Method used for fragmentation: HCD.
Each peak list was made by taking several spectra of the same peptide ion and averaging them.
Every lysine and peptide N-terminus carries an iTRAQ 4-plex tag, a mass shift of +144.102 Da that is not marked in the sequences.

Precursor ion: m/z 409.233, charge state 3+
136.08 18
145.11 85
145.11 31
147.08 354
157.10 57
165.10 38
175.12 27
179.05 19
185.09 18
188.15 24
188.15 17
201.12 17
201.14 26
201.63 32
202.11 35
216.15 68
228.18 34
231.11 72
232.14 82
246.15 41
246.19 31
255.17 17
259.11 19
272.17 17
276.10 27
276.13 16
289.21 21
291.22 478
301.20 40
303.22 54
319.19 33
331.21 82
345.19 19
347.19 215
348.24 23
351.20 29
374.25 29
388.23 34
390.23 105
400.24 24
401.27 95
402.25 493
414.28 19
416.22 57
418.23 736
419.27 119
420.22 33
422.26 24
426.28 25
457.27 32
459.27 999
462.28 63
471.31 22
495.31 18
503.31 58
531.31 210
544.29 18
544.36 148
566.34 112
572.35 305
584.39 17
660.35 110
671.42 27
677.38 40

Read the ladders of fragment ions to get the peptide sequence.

The precursor m/z of 409.233 at charge 3+ translates to a neutral mass of 1224.677 Da.

Start at 19.018 (water plus a proton) and follow the y series from the C-terminus:
y1 291.22: +272.20 = K(+144.10)
y2 419.27: +128.05 = Q
y3 566.34: +147.07 = F
Beyond the last y ion, up to the whole peptide (MH+): 659.34 = residues not identified by this step

b series read N-terminus first; origin at a proton (1.007):
b1 216.15: +215.14 = A with the terminal +144.10
b2 347.19: +131.04 = M
b3 418.23: +71.04 = A
b4 531.31: +113.08 = L/I
b5 660.35: +129.04 = E
From: last b ion; to: whole peptide (MH+ - H2O); difference: 547.32 = residues not identified by this step

Answer: the peptide is AMALEFQK, with calculated mass 1224.678 Da. Note that the steps do not separate L from I.

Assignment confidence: very high, 99%
Ions assigned: 145.11: cleaved tag, 188.15: a1, 201.63: y2-NH3^2, 216.15: b1, 276.13: internal FQ, 291.22: y1, 319.19: a2, 347.19: b2, 390.23: a3, 401.27: y2-H2O, 402.25: y2-NH3, 418.23: b3, 419.27: y2, 503.31: a4, 531.31: b4, 566.34: y3, 660.35: b5, 677.38: y4-H2O